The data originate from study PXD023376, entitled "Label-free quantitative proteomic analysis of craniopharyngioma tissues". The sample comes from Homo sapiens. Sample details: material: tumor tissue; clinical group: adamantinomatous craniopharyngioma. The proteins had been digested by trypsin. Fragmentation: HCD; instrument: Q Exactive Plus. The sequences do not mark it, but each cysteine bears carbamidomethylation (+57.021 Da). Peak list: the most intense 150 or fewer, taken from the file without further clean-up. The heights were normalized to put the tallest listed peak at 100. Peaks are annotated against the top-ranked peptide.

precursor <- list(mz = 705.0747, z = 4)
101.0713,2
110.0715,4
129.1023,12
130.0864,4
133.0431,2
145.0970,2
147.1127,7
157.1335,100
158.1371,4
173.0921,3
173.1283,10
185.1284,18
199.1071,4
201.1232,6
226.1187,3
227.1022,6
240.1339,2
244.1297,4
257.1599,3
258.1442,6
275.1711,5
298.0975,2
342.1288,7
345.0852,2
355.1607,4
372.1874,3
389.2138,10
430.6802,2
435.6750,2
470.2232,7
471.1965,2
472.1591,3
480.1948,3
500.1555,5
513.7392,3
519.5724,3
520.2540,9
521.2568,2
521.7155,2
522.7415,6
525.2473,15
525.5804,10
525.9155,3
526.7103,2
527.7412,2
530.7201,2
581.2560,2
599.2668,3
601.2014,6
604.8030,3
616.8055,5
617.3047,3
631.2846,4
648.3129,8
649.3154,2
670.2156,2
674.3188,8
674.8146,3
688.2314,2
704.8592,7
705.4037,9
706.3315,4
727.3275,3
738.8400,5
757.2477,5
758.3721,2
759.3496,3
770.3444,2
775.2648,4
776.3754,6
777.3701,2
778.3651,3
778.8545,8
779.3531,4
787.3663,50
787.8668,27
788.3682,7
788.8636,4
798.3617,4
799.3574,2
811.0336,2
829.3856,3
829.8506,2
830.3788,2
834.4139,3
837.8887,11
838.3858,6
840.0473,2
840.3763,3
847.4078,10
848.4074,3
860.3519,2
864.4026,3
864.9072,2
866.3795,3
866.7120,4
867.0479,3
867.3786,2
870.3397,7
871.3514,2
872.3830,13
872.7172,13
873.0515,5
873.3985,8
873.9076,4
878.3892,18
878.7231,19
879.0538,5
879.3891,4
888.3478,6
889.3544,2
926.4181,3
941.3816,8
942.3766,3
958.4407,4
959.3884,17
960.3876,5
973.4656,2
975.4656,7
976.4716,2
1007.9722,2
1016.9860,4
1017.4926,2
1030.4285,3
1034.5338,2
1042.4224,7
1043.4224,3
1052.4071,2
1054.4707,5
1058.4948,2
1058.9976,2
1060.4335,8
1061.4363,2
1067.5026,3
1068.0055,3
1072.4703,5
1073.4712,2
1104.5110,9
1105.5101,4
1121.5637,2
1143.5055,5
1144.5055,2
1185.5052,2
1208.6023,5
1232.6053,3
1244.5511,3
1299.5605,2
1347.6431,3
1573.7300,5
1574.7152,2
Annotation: 147.1127 y1 +K, 275.1711 y2 +Q, 389.2138 y3 +N, 520.2540 y4 +M, 648.3129 y5 +Q, 776.3754 y6 +Q, 847.4078 y7 +A, 975.4656 y8 +Q, 1104.5110 y9 +E, 1232.6053 y10 +K, 616.8055 y10++, 674.3188 y11++ +D, 738.8400 y12++ +E, 1573.7300 y13 +P, 787.3663 y13++, 525.2473 y13+++, 837.8887 y14++ +T, 973.4656 y17++ +SLA, 1016.9860 y18++ +S, 1067.5026 y19++ +T, 811.0336 y21+++ +CH, 840.0473 y22+++ +S, 878.3892 y23+++ +N[Deamidated], 185.1284 b2 +AI, 959.3884 b9, 480.1948 b9++, 1072.4703 b10 +L, 1143.5055 b11 +A, 1244.5511 b12 +T, 129.1023 y1-H2O, 130.0864 y1-NH3, 257.1599 y2-H2O, 258.1442 y2-NH3, 372.1874 y3-NH3, 631.2846 y5-NH3, 759.3496 y6-NH3, 830.3788 y7-NH3, 958.4407 y8-NH3, 778.3651 y13-H2O++, 778.8545 y13-NH3++, 864.4026 y15-H2O++, 1007.9722 y18-H2O++, 1058.4948 y19-H2O++, 941.3816 b9-H2O, 471.1965 b9-H2O++, 1054.4707 b10-H2O, 157.1335 a2, 145.0970 internal-AT-CO, 173.0921 internal-AT, 173.1283 internal-SL-CO, 199.1071 internal-TP, 201.1232 internal-SL, 227.1022 internal-PE, 244.1297 internal-DK, 298.0975 internal-CH, 342.1288 internal-PED, 470.2232 internal-PEDK, 500.1555 internal-N[Deamidated]SCH, 599.2668 internal-PEDKE, 727.3275 internal-PEDKEQ, 101.0713 imm Q, 110.0715 imm H, 133.0431 imm C(cam), 158.1371 a2 isotope, 521.2568 y4 isotope, 525.5804 y13+++ isotope, 525.9155 y13+++ 2nd isotope, 617.3047 y10++ isotope, 649.3154 y5 isotope, 674.8146 y11++ isotope, 779.3531 y13-NH3++ isotope, 787.8668 y13++ isotope, 788.3682 y13++ 2nd isotope, 788.8636 y13++ 3rd isotope, 838.3858 y14++ isotope, 840.3763 y22+++ isotope, 848.4074 y7 isotope, 864.9072 y15-H2O++ isotope, 878.7231 y23+++ isotope, 879.0538 y23+++ 2nd isotope, 879.3891 y23+++ 3rd isotope, 942.3766 b9-H2O isotope, 960.3876 b9 isotope, 976.4716 y8 isotope, 1017.4926 y18++ isotope, 1058.9976 y19-H2O++ isotope, 1068.0055 y19++ isotope, 1073.4712 b10 isotope, 1105.5101 y9 isotope, 1144.5055 b11 isotope
Peptide call: AIN[Deamidated]SCHTSSLATPEDKEQAQQMNQK
Confidence: probable, 95%
Alternatives: none found
Theoretical neutral mass: 2816.2705 Da
Mass error: -0.3 ppm
Intensity explained: 74%
Bond coverage: 22 of 24
From protein: Prolactin (PRL, P01236)
Residues: 82-106
Organism: Homo sapiens
Neutral mass: 2816.270 Da
Order not fixed by the main ion series: A1-I2, C5-H6